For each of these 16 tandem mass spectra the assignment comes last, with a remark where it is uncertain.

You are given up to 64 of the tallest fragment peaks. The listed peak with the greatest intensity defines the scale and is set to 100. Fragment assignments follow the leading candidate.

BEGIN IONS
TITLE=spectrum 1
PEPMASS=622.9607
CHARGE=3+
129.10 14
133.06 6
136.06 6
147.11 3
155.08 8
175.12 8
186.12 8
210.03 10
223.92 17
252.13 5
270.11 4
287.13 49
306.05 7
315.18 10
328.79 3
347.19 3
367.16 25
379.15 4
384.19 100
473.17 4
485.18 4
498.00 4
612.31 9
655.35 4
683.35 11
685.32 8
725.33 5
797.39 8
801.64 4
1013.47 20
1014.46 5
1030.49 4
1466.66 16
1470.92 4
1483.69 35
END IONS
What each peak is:
| m/z | ion |
|---|---|
| 133.06 | y1 +N |
| 287.13 | y3 +PG |
| 384.19 | y4 +P |
| 315.18 | b3 +ASR |
| 612.31 | b6 +PAE |
| 683.35 | b7 +A |
| 797.39 | b8 +N |
| 1013.47 | b10 +TD |
| 685.32 | b13^2 +KNN |
| 1483.69 | b14 +N |
| 367.16 | y4-17 |
| 1466.66 | b14-17 |
| 655.35 | a7 |
| 155.08 | internal PG |
| 252.13 | internal PPG |
Call: ASRPAEANTDKNNNPPGN
Conf.: firm, 99%
Other contenders: nothing close
PTMs: none
Error: -0.7 ppm
Matched intensity: 72%
Organism: Saccharomyces cerevisiae

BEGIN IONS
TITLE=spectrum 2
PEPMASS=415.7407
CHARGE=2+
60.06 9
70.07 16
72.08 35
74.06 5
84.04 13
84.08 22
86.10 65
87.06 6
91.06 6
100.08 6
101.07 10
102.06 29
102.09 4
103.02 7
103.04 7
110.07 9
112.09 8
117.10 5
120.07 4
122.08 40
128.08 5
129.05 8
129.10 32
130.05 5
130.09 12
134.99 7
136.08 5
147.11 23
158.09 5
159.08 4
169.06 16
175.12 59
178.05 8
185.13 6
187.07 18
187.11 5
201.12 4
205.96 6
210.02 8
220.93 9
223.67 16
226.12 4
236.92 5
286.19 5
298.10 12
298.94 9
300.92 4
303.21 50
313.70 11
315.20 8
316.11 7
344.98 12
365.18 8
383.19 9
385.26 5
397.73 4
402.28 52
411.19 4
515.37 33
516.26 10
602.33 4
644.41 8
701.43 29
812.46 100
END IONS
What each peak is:
| m/z | ion |
|---|---|
| 175.12 | y1 +R |
| 303.21 | y2 +K |
| 402.28 | y3 +V |
| 515.37 | y4 +L |
| 644.41 | y5 +E |
| 701.43 | y6 +G |
| 187.07 | b2 +EG |
| 316.11 | b3 +E |
| 158.09 | y1-17 |
| 286.19 | y2-17 |
| 385.26 | y3-17 |
| 313.70 | y5-18^2 |
| 169.06 | b2-18 |
| 298.10 | b3-18 |
| 411.19 | b4-18 |
| 102.06 | a1 |
| 159.08 | a2 |
| 72.08 | immonium V |
| 84.04 | immonium E-18 |
| 84.08 | immonium K-17 |
| 86.10 | immonium L/I |
| 112.09 | immonium R-17 |
Call: EGELVKR
Conf.: firm, 99%
Other contenders: nothing close
PTMs: none
Error: +1.3 ppm
Matched intensity: 51%
Organism: Saccharomyces cerevisiae

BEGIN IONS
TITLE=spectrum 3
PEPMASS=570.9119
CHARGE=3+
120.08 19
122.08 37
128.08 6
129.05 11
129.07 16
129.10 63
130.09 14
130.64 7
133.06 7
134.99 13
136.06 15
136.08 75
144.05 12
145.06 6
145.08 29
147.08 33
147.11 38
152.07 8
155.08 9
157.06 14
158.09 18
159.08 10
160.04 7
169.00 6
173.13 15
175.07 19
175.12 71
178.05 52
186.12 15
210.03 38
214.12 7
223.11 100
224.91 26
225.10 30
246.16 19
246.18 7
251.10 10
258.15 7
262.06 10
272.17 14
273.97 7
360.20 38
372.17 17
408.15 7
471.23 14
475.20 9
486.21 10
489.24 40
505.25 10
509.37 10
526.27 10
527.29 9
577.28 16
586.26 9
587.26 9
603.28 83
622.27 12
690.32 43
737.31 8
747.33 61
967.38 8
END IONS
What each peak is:
| m/z | ion |
|---|---|
| 175.12 | y1 +R |
| 246.16 | y2 +A |
| 360.20 | y3 +N |
| 489.24 | y4 +E |
| 603.28 | y5 +N |
| 690.32 | y6 +S |
| 747.33 | y7 +G |
| 251.10 | b2 +SY |
| 622.27 | b5 +SHF |
| 158.09 | y1-17 |
| 471.23 | y4-18 |
| 586.26 | y5-17 |
| 223.11 | a2 |
| 225.10 | internal SH |
| 372.17 | internal SHF |
| 486.21 | internal SHFN |
| 120.08 | immonium F |
| 136.08 | immonium Y |
Call: SYSHFNNNGSNENAR
Conf.: firm, 99%
Other contenders: nothing close
PTMs: none
Error: -0.2 ppm
Matched intensity: 50%
Organism: Saccharomyces cerevisiae

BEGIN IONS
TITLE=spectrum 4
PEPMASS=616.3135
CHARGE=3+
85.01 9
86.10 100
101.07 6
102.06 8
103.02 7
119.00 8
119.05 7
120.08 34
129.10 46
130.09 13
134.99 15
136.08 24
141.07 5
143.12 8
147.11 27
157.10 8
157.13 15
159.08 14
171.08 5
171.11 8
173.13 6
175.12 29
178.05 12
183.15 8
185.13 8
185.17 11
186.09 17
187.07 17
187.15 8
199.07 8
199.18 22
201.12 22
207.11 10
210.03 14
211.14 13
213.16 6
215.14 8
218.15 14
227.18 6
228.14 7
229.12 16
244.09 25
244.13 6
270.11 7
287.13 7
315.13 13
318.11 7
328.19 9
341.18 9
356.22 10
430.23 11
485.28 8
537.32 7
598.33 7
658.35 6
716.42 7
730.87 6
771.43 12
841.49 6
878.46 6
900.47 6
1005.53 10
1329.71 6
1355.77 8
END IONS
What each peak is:
| m/z | ion |
|---|---|
| 147.11 | y1 +K |
| 218.15 | y2 +A |
| 1329.71 | y12 |
| 730.87 | y13^2 +M |
| 129.10 | y1-18 |
| 130.09 | y1-17 |
| 201.12 | y2-17 |
| 199.07 | b2-18 |
| 270.11 | b3-18 |
| 102.06 | a1 |
| 318.11 | internal MAD |
| 86.10 | immonium L/I |
| 101.07 | immonium Q |
Call: ESAVMADIDNIDKQVAK
Conf.: good, 90%
Other contenders: nothing close
PTMs: none
Error: +2.4 ppm
Matched intensity: 33%
Organism: Saccharomyces cerevisiae

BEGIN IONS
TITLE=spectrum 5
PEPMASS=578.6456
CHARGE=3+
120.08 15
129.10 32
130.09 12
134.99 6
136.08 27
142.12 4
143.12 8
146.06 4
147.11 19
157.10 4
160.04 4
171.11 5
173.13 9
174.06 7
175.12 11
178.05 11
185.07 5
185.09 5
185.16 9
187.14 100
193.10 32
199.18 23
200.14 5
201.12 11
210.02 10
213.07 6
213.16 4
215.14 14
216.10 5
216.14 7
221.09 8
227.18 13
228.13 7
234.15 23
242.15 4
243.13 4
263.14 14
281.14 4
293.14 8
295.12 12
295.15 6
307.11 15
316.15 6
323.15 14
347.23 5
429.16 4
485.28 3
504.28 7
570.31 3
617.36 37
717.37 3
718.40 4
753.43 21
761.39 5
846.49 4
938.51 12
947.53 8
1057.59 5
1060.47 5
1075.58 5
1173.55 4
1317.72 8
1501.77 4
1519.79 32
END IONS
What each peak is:
| m/z | ion |
|---|---|
| 147.11 | y1 +K |
| 234.15 | y2 +S |
| 347.23 | y3 +I |
| 718.40 | y6 +EEI |
| 846.49 | y7 +K |
| 947.53 | y8 +T |
| 1075.58 | y9 +Q |
| 1317.72 | y11 +LE |
| 1519.79 | y13 +SD |
| 215.14 | b2 +TI |
| 129.10 | y1-18 |
| 130.09 | y1-17 |
| 216.14 | y2-18 |
| 1057.59 | y9-18 |
| 1501.77 | y13-18 |
| 187.14 | a2 |
| 316.15 | internal ISD |
Call: TISDLEQTKEEIISK
Conf.: firm, 99%
Other contenders: nothing close
PTMs: none
Error: +3.2 ppm
Matched intensity: 40%
Organism: Saccharomyces cerevisiae

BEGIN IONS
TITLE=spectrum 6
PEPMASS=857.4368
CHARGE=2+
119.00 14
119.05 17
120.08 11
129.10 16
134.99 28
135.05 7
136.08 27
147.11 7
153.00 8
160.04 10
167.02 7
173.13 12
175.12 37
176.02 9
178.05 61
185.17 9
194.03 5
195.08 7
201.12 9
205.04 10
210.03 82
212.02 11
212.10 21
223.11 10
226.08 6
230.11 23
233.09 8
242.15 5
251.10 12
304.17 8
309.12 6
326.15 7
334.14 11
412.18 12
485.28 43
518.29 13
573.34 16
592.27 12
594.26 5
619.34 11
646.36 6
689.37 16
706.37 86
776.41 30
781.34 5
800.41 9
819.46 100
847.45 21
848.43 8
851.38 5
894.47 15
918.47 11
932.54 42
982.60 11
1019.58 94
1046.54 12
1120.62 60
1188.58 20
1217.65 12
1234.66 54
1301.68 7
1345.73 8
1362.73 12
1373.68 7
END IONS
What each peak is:
| m/z | ion |
|---|---|
| 175.12 | y1 +R |
| 304.17 | y2 +E |
| 518.29 | y4 +TI |
| 619.34 | y5 +T |
| 706.37 | y6 +S |
| 819.46 | y7 +I |
| 932.54 | y8 +I |
| 1019.58 | y9 +S |
| 1120.62 | y10 +T |
| 1234.66 | y11 +N |
| 1362.73 | y12 +Q |
| 251.10 | b2 +YS |
| 233.09 | b2-18 |
| 334.14 | b3-18 |
| 223.11 | a2 |
| 848.43 | parent-18^2 |
| 173.13 | internal SI-28 |
| 201.12 | internal SI |
| 212.10 | internal TQ-18 |
| 230.11 | internal TQ |
| 136.08 | immonium Y |
Call: YSTQNTSIISTTIER
Conf.: firm, 99%
Other contenders: nothing close
PTMs: none
Error: +0.6 ppm
Matched intensity: 51%
Organism: Saccharomyces cerevisiae

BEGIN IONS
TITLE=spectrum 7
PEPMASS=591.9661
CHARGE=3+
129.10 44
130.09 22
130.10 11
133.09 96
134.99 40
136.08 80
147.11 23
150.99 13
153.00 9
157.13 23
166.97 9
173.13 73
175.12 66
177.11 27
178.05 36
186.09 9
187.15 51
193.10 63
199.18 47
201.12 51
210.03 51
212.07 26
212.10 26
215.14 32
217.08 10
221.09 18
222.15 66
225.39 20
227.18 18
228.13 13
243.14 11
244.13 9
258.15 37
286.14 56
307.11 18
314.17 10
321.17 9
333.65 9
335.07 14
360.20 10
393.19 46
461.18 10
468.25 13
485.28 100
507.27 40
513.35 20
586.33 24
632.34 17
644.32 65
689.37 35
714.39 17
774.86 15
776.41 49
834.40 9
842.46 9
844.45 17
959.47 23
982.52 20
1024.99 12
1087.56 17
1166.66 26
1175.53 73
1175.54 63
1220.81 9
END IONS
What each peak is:
| m/z | ion |
|---|---|
| 175.12 | y1 +R |
| 360.20 | y3 +AN |
| 507.27 | y4 +F |
| 644.32 | y5 +H |
| 844.45 | y7 +SL |
| 959.47 | y8 +D |
| 1175.54 | y10 +SE |
| 286.14 | b3 +DGI |
| 468.25 | b5-18 |
| 258.15 | a3 |
Call: DGILSISEDSLHFANR
Conf.: firm, 99%
Other contenders: nothing close
PTMs: none
Error: +4.0 ppm
Matched intensity: 20%
Organism: Saccharomyces cerevisiae

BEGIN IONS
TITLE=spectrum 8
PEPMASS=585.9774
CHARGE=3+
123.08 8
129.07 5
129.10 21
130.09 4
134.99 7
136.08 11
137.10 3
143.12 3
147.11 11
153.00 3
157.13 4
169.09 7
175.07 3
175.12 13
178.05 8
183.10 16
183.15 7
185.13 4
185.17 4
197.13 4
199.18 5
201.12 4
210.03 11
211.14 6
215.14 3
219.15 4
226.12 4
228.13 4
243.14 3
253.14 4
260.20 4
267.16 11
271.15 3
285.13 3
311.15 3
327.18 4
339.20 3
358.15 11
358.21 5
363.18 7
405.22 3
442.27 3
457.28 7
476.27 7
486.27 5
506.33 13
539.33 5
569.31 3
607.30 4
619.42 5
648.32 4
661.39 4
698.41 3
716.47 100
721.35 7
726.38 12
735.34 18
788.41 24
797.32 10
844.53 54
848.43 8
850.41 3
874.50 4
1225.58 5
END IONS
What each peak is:
| m/z | ion |
|---|---|
| 147.11 | y1 +K |
| 788.41 | y7 |
| 726.38 | b6 |
| 129.10 | y1-18 |
| 130.09 | y1-17 |
| 136.08 | immonium Y |
Call: KSSYFIIEPQDLSTK
Conf.: tentative, 60%
Other contenders: nothing close

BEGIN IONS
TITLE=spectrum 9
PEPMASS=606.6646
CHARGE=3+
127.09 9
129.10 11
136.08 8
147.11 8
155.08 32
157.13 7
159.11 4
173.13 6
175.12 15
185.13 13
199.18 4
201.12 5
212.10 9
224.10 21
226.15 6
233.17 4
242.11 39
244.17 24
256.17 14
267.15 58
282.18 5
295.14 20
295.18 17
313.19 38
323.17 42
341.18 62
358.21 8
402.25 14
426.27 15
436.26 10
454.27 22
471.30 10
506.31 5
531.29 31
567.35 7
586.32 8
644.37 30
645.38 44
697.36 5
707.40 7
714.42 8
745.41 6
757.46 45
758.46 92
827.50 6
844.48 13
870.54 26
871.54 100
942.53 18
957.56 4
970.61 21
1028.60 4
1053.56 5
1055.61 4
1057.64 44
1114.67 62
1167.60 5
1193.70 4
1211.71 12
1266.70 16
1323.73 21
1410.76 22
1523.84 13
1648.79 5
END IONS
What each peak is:
| m/z | ion |
|---|---|
| 147.11 | y1 +K |
| 244.17 | y2 +P |
| 358.21 | y3 +N |
| 471.30 | y4 +I |
| 586.32 | y5 +D |
| 714.42 | y6 +K |
| 827.50 | y7 +I |
| 942.53 | y8 +D |
| 1055.61 | y9 +L |
| 1266.70 | y11 +PN |
| 1323.73 | y12 +G |
| 1410.76 | y13 +S |
| 1523.84 | y14 +L |
| 295.14 | b2 +FF |
| 129.10 | y1-18 |
| 226.15 | y2-18 |
| 341.18 | y3-17 |
| 454.27 | y4-17 |
| 267.15 | a2 |
| 224.10 | internal SGP-18 |
| 242.11 | internal SGP |
Call: FFLSGPNLDIKDINPK
Conf.: firm, 99%
Other contenders: nothing close
PTMs: none
Error: -0.2 ppm
Matched intensity: 32%
Organism: Saccharomyces cerevisiae

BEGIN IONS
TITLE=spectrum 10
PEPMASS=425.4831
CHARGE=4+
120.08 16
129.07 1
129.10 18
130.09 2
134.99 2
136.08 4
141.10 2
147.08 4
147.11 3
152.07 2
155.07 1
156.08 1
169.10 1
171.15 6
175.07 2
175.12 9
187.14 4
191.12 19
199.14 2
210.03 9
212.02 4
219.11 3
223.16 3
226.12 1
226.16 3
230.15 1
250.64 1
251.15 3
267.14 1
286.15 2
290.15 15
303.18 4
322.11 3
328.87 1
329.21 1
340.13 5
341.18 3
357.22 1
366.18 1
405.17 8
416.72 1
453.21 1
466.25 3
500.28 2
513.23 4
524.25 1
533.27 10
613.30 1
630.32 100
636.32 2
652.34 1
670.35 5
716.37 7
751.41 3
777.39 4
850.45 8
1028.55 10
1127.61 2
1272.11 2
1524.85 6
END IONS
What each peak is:
| m/z | ion |
|---|---|
| 147.11 | y1 +K |
| 716.37 | y6 |
| 466.25 | y8^2 +SK |
| 1028.55 | y9 +P |
| 1127.61 | y10 +V |
| 1524.85 | y14 |
| 175.07 | b2 +SS |
| 129.10 | y1-18 |
| 130.09 | y1-17 |
| 751.41 | b8-17 |
| 147.08 | a2 |
Call: SSPATKVPSKPDRNSK
Conf.: good, 90%
Other contenders: nothing close
PTMs: none
Error: -1.6 ppm
Matched intensity: 17%
Organism: Saccharomyces cerevisiae

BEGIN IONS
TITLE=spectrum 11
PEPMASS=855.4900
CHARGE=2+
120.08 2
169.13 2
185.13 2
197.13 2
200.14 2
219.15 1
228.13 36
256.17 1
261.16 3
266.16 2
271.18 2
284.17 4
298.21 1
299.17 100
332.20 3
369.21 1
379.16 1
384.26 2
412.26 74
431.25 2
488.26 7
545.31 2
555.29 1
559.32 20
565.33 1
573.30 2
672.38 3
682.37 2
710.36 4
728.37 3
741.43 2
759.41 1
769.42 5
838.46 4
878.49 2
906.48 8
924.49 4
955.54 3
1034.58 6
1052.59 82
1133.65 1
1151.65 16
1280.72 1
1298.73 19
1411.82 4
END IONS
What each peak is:
| m/z | ion |
|---|---|
| 1052.59 | y7 |
| 1151.65 | y8 +V |
| 1411.82 | y10 +FL |
| 228.13 | b2 +VQ |
| 299.17 | b3 +A |
| 559.32 | b5 +FL |
| 1034.58 | y7-18 |
| 1133.65 | y8-18 |
| 200.14 | a2 |
| 271.18 | a3 |
| 261.16 | internal FL |
| 332.20 | internal AFL |
| 120.08 | immonium F |
Call: VQAFLVWERHRLR
Conf.: good, 85%
Other contenders: VQALFVWERHRLR [speculative, 5%]
PTMs: none
Error: +1.0 ppm
Matched intensity: 62%
Organism: Chlamydomonas reinhardtii

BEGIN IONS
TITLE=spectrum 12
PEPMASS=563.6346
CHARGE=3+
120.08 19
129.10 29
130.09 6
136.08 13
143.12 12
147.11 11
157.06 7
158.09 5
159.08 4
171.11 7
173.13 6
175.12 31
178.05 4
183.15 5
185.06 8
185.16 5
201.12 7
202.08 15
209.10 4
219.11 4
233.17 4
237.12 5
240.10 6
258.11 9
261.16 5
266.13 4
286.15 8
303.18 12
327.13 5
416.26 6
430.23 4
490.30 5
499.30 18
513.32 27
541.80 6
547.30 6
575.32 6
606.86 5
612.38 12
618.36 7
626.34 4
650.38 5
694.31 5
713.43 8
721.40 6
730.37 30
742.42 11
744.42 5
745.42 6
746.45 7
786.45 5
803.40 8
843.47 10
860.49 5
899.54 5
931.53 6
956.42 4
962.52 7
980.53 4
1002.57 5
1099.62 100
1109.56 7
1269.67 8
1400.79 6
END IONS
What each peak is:
| m/z | ion |
|---|---|
| 175.12 | y1 +R |
| 490.30 | y4 +TTI |
| 618.36 | y5 +Q |
| 746.45 | y6 +K |
| 860.49 | y7 +N |
| 931.53 | y8 +A |
| 1002.57 | y9 +A |
| 1099.62 | y10 +P |
| 606.86 | y11^2 +L |
| 650.38 | y12^2 +S |
| 1400.79 | y13 +T |
| 744.42 | y14^2 +S |
| 202.08 | b2 +SN |
| 158.09 | y1-17 |
| 843.47 | y7-17 |
| 541.80 | y10-17^2 |
| 185.06 | b2-17 |
Call: SNSTSLPAANKQTTIR
Conf.: firm, 99%
Other contenders: nothing close
PTMs: none
Error: -2.0 ppm
Matched intensity: 37%
Organism: Saccharomyces cerevisiae

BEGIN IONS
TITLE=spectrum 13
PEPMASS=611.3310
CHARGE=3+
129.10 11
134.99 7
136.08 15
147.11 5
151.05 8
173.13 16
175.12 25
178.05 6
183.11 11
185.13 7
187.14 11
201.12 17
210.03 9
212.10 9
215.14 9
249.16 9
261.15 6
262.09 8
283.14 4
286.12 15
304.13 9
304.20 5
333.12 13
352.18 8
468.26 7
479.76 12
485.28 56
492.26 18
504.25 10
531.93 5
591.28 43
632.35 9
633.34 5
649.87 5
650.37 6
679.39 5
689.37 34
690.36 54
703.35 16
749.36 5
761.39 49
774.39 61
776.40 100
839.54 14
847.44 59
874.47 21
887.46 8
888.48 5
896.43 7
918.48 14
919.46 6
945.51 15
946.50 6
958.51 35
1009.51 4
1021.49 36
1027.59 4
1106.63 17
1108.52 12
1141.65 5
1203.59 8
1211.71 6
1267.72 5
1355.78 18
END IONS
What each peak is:
| m/z | ion |
|---|---|
| 175.12 | y1 +R |
| 504.25 | y5 |
| 591.28 | y6 +S |
| 690.36 | y7 +V |
| 761.39 | y8 +A |
| 874.47 | y9 +L |
| 945.51 | y10 +A |
| 492.26 | b5 |
| 703.35 | b7 +PN |
| 352.18 | b7^2 |
| 774.39 | b8 +A |
| 887.46 | b9 +L |
| 958.51 | b10 +A |
| 479.76 | b10^2 |
| 283.14 | internal PNA |
Call: HSGPLPNALALAVSNGASR
Conf.: firm, 99%
Other contenders: nothing close
PTMs: none
Error: +0.6 ppm
Matched intensity: 36%
Organism: Saccharomyces cerevisiae

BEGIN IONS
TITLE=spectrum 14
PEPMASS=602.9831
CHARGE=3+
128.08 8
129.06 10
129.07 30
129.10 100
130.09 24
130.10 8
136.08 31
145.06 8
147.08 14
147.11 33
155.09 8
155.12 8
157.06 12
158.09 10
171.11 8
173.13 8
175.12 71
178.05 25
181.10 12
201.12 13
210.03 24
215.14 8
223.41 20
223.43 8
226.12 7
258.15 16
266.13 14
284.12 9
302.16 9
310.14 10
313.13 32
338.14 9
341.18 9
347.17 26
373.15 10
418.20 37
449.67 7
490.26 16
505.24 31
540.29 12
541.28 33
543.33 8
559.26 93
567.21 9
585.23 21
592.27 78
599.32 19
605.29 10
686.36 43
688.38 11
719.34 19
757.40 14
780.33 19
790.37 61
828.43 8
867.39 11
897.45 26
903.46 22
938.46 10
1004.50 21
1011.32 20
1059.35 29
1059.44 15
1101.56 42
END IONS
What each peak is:
| m/z | ion |
|---|---|
| 147.11 | y1 +K |
| 490.26 | y4 +NTQ |
| 605.29 | y5 +D |
| 719.34 | y6 +N |
| 790.37 | y7 +A |
| 903.46 | y8 +I |
| 1004.50 | y9 +T |
| 1101.56 | y10 +P |
| 543.33 | b5 |
| 129.10 | y1-18 |
| 130.09 | y1-17 |
| 258.15 | y2-17 |
| 688.38 | b6-18 |
| 136.08 | immonium Y |
Call: KATNKYPTIANDNTQK
Conf.: firm, 99%
Other contenders: nothing close
PTMs: none
Error: +0.2 ppm
Matched intensity: 30%
Organism: Saccharomyces cerevisiae

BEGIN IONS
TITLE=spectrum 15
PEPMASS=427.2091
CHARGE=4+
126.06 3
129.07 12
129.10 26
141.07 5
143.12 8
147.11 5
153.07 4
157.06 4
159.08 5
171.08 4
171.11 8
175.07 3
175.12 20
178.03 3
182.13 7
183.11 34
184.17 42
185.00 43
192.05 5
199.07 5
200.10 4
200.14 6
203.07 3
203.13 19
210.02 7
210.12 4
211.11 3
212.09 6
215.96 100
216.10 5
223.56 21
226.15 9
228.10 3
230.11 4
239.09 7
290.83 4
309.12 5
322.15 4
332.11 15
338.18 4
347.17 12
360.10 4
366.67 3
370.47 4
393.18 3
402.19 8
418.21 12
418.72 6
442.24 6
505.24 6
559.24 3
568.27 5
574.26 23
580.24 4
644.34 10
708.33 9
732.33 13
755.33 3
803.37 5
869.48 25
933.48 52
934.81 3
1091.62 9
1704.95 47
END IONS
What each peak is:
| m/z | ion |
|---|---|
| 175.12 | y1 +R |
| 322.15 | y2 +M[Oxidation] |
| 580.24 | y4 +EE |
| 708.33 | y5 +K |
| 418.72 | y6^2 +K |
| 933.48 | y7 +P |
| 568.27 | y9^2 +SD |
| 153.07 | y2-17^2 |
| 644.34 | y5-64 |
| 869.48 | y7-64 |
| 210.12 | b2-18 |
| 211.11 | b2-17 |
| 338.18 | b3-18 |
| 755.33 | b7-18 |
| 200.14 | a2 |
Call: QVQSQSDPKKEEM[Oxidation]R
Conf.: firm, 99%
Other contenders: nothing close
PTMs: oxidation on M13
Error: -1.6 ppm
Matched intensity: 21%
Organism: Saccharomyces cerevisiae

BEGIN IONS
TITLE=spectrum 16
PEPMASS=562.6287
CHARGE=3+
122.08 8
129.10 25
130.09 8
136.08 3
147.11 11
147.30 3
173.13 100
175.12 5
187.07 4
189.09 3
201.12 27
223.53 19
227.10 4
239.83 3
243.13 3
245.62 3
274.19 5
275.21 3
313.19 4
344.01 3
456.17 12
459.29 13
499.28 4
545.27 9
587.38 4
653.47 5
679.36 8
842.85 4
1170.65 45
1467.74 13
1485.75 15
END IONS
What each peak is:
| m/z | ion |
|---|---|
| 147.11 | y1 +K |
| 275.21 | y2 +K |
| 459.29 | y4 +PS |
| 587.38 | y5 +K |
| 1170.65 | y10 |
| 1485.75 | y13 +EGE |
| 201.12 | b2 +SL |
| 129.10 | y1-18 |
| 130.09 | y1-17 |
| 1467.74 | y13-18 |
| 173.13 | a2 |
| 187.07 | internal EG |
| 227.10 | internal EP |
| 243.13 | internal LE |
| 313.19 | internal KPS |
| 456.17 | internal PEND |
Call: SLEGEPENDKKPSKK
Conf.: good, 90%
Other contenders: nothing close
PTMs: none
Error: +0.6 ppm
Matched intensity: 77%
Organism: Saccharomyces cerevisiae

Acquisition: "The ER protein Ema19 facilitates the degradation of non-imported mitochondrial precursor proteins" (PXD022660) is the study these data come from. Species in the dataset: Chlamydomonas reinhardtii and Saccharomyces cerevisiae. Proteolysis was carried out with trypsin. Measurements were performed with Q Exactive HF as the instrument. Fragments with a clear isotope pattern were recalculated as singly charged ions.